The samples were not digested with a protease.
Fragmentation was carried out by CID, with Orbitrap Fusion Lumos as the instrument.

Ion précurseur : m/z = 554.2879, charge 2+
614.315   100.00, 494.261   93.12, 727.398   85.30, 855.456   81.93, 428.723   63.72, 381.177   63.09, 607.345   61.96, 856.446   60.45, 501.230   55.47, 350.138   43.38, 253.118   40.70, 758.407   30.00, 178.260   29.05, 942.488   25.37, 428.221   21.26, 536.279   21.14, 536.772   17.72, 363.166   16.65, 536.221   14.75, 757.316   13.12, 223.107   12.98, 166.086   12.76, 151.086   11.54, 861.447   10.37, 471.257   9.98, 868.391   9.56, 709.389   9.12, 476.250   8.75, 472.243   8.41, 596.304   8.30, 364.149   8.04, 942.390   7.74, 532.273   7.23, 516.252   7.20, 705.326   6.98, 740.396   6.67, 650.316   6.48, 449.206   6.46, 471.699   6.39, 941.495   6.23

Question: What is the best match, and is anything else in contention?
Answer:
1) VESGQLLQSF (0.99)

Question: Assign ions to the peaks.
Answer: y(1) at 166.086, y(2) at 253.118, y(3)-H2O at 363.166, y(3)-NH3 at 364.149, y(3) at 381.177, y(4)-H2O at 476.250, y(4) at 494.261, b(5) at 501.230, b(6)-H2O at 596.304, y(5) at 607.345, b(6) at 614.315, b(7)-H2O at 709.389, b(7) at 727.398, b(8) at 855.456, y(8)-H2O at 861.447, b(9) at 942.488

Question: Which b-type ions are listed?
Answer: b5, b6, b7, b8 and b9.

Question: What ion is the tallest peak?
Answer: The peak at m/z 614.315 is assigned to b(6), which represents the first 6 residues (VESGQL), charge 1+.